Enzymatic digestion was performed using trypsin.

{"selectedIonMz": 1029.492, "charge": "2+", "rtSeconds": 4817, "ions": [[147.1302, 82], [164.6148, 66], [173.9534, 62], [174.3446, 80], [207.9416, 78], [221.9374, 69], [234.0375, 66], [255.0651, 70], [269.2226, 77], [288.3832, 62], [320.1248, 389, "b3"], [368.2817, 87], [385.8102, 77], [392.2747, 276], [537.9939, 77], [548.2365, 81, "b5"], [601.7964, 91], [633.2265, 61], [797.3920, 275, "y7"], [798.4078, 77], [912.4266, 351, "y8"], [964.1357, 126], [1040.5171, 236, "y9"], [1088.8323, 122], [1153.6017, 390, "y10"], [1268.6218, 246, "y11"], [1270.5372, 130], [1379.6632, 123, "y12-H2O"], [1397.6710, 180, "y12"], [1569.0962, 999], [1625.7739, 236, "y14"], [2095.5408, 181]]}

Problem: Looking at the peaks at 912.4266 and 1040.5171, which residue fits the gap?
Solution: The step is 128.0905; lysine (K) has residue mass 128.0950 and matches it.

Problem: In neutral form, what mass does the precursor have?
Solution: Neutral mass = 2 × (m/z − 1.00728) = 2056.969 Da.

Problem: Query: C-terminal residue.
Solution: That is arginine (R).

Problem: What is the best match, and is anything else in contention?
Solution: DGFIDIEDLKDMYASLGR [99%]